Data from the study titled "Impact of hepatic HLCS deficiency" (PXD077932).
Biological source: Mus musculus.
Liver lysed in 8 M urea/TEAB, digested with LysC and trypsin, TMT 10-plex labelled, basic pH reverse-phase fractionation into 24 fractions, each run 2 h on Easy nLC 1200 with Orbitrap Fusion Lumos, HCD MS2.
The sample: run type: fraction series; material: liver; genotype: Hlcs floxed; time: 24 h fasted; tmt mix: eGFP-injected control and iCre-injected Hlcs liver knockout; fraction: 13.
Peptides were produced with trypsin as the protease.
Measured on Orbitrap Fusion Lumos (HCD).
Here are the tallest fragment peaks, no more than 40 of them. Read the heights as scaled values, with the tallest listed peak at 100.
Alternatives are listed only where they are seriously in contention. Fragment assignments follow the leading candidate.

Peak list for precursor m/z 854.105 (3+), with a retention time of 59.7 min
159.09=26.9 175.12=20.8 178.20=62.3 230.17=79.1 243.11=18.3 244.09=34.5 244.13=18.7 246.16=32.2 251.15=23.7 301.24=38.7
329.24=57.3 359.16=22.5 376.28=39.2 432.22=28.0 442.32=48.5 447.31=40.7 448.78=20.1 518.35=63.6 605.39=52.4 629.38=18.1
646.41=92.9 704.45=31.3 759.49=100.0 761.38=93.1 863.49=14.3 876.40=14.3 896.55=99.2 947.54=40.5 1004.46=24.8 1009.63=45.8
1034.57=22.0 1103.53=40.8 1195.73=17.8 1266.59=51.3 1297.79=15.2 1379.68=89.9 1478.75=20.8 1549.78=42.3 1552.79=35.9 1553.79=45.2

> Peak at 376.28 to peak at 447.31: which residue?
A difference of 71.03 is observed; it matches alanine (A), residue mass 71.04.

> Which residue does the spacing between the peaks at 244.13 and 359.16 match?
The separation is 115.03, consistent with aspartate (D) at residue mass 115.03.

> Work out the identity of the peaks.
376.28 -> y1+, 447.31 -> y2+, 518.35 -> y3+, 646.41 -> y4+, 759.49 -> y5+, 896.55 -> y6+, 448.78 -> y6++, 1009.63 -> y7+, 1195.73 -> y9+, 244.13 -> b3+, 359.16 -> b4+, 629.38 -> y4-NH3+, 159.09 -> imm(W), 230.17 -> whole tag

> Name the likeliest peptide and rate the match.
* SGVDQYDAWNQTSVIHLQAAK(+229.16) - 99%